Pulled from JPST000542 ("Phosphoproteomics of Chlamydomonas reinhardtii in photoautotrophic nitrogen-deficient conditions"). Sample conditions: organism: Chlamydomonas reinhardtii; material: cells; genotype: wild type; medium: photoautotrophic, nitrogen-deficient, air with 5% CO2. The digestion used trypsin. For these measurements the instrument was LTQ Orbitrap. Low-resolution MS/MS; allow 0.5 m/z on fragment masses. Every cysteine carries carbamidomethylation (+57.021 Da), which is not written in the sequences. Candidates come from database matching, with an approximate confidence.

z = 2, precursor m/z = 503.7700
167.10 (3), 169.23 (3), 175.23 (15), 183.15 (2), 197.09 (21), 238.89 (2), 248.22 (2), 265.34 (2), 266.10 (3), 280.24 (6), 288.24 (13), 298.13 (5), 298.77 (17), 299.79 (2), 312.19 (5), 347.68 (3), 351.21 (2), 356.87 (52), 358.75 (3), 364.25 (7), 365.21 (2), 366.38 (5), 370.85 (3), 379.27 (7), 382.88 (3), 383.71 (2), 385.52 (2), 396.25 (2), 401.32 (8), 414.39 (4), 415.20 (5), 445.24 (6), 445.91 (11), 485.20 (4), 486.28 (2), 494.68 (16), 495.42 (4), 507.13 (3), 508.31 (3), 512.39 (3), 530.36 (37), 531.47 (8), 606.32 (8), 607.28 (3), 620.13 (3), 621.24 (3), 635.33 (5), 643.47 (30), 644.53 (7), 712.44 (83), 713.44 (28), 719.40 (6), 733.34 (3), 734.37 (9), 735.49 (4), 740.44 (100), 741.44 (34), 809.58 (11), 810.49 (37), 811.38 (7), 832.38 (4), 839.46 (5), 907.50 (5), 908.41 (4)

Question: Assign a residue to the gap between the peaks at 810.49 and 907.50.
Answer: Observed 97.01, residue mass 97.05, matched to proline (P).

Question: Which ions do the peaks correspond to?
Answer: y1 175.23, y2 288.24, y3 401.32, y4 530.36, y5 643.47, y6 810.49, y7 907.50, b2 197.09, b3 364.25, b5 606.32, b6 719.40, b7 832.38, y4-18 512.39, y6-98 712.44, y6-98(2+) 356.87, y7-98 809.58, b4-98 379.27, b5-98 508.31, b7-98 734.37, a2 169.23, precursor-18(2+) 494.68, b3 isotope 365.21, y4 isotope 531.47, b5 isotope 607.28, y5 isotope 644.53, y6-98 isotope 713.44, b7-98 isotope 735.49, y6 isotope 811.38

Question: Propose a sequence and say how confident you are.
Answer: VPS(ph)LELLR, confident

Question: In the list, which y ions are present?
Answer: y1, y2, y3, y4, y5, y6 and y7.

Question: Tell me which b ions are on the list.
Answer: b2, b3, b5, b6 and b7.